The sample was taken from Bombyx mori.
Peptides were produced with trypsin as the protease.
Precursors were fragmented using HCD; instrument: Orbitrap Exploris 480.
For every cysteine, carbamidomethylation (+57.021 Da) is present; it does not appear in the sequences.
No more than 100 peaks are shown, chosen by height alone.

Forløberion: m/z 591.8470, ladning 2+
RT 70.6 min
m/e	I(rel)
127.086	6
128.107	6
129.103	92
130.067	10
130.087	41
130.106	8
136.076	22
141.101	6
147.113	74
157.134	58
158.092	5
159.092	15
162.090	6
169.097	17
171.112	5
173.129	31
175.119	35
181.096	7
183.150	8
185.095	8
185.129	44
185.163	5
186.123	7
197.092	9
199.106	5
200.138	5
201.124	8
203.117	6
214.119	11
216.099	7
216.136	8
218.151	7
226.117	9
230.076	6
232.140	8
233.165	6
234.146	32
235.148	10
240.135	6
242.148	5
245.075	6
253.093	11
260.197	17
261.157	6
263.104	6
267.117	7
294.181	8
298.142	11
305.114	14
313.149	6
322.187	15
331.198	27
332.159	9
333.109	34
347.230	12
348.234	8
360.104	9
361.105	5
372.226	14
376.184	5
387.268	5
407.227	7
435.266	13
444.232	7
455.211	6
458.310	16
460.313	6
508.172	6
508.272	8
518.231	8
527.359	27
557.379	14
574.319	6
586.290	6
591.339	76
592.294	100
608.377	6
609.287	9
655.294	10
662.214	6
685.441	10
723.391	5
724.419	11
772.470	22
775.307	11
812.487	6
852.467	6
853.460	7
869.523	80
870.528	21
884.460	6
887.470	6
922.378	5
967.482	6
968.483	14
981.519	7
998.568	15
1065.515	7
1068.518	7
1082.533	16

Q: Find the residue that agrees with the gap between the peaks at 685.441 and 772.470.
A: The distance between the peaks is 87.029, which fits the residue mass of serine (S), 87.032.

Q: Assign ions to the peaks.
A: 869.52 = y8 | 157.13 = a2 | 185.13 = b2 | 175.12 = y1 | 772.47 = y7 | 870.53 = y8 isotope | 458.31 = y4 | 998.57 = y9 | 557.38 = y5 | 435.27 = y8 2+ | 685.44 = y6 | 609.29 = b6-NH3 | 313.15 = internal PSQ | 158.09 = y1-NH3

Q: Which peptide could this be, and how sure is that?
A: ALEPSQVALVR
P(correct): 99%